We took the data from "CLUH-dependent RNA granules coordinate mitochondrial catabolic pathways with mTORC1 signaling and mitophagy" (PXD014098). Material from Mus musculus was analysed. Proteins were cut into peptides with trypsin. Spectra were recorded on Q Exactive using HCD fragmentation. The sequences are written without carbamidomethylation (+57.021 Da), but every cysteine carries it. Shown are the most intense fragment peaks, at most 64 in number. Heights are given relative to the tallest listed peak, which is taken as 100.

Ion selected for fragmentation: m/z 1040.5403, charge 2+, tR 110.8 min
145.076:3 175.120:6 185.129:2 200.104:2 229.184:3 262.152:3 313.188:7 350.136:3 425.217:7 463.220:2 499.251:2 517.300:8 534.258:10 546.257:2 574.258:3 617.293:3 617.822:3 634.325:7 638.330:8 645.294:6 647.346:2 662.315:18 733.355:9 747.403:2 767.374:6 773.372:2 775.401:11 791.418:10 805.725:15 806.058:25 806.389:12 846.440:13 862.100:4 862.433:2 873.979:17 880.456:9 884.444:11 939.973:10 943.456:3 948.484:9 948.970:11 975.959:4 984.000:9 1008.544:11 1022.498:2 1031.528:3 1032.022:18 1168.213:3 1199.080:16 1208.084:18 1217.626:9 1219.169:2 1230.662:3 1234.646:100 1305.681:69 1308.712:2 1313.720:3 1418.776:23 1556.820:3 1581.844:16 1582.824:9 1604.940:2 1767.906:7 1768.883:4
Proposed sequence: LAQGEYIAPEKIENVYSR, confident, 99%
Precursor error: +1.1 ppm
Intensity explained: 69%
Backbone bonds with an ion: 15 of 17
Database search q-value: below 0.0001
From protein: Long-chain-fatty-acid--CoA ligase 5 (Acsl5, Q8JZR0)
Location: 547-564
Organism: Mus musculus
Neutral mass: 2079.066 Da
Annotated peaks: y1 +R at 175.120, y2 +S at 262.152, y3 +Y at 425.217, y5 +NV at 638.330, y6 +E at 767.374, y7 +I at 880.456, y8 +K at 1008.544, y10 +PE at 1234.646, y10++ at 617.822, y11 +A at 1305.681, y12 +I at 1418.776, y13 +Y at 1581.844, y13++ at 791.418, y15 +GE at 1767.906, y15++ at 884.444, y16++ +Q at 948.484, y17++ +A at 984.000, b2 +LA at 185.129, b3 +Q at 313.188, b5 +GE at 499.251, b6 +Y at 662.315, b7 +I at 775.401, b8 +A at 846.440, b12 at 1313.720, b14 +EN at 1556.820, y7-H2O at 862.433, y10-NH3 at 1217.626, y16-NH3++ at 939.973, b6-NH3 at 645.294, a6 at 634.325, a7 at 747.403, prec-H2O++ at 1031.528, prec-NH3++ at 1032.022, int AQ at 200.104, int GEY at 350.136, int GEYI at 463.220